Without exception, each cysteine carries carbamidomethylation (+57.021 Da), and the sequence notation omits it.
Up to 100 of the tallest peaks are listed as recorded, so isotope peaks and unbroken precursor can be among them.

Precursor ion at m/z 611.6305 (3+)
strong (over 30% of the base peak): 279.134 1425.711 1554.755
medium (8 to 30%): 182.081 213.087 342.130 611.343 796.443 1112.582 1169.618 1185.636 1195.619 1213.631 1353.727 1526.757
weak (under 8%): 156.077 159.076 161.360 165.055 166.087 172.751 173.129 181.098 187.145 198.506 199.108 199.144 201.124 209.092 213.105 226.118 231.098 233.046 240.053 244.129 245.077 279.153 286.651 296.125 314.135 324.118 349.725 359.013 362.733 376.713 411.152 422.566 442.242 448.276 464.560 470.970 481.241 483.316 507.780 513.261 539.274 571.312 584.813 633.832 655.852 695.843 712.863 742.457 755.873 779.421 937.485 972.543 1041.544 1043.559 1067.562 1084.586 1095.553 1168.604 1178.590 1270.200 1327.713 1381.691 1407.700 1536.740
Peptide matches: {"LGRRPTDSASATPDEPY": "confident, 99%"}
Formula: C77H121N23O29
Theoretical neutral mass: 1831.8701 Da
Share of listed intensity explained: 75%
Bonds covered: 9 of 16
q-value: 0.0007
Source protein: Staphylococcal nuclease domain-containing protein 1 (tsn-1, Q19328)
Species: Caenorhabditis elegans
Neutral mass: 1831.870 Da
Specificity: one end was not made by the enzyme
Explained peaks: 182.081 is y1, 279.134 is y2, 483.316 is b4, 796.443 is b7, 442.242 is b8^2+, 1041.544 is b10, 1112.582 is b11, 1213.631 is b12, 1425.711 is b14, 1554.755 is b15, 779.421 is b7-NH3, 937.485 is b9-NH3, 1095.553 is b11-NH3, 1195.619 is b12-H2O, 1407.700 is b14-H2O, 1536.740 is b15-H2O, 1084.586 is a11, 1185.636 is a12, 1526.757 is a15, 159.076 is int(SA), 181.098 is int(PT-H2O), 199.108 is int(PT), 213.087 is int(PD), 245.077 is int(DE), 296.125 is int(PTD-H2O), 314.135 is int(PTD), 324.118 is int(PDE-H2O), 342.130 is int(PDE)

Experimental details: The sample was sourced from Caenorhabditis elegans. Conditions of this sample: strain: syp-4::ha(ie29); gfp::cosa-1(meIs8); genotype: HA-tagged SYP-4, GFP-tagged COSA-1; material: meiotic nuclei from germline; time: young adult (48 hours after L1); medium: peptone-enriched nematode growth medium with E. coli OP50; treatment: bait: anti-HA antibody (SYP-4::HA); extract: anti-HA immunoprecipitation, in-gel digestion. The sample was digested using chymotrypsin.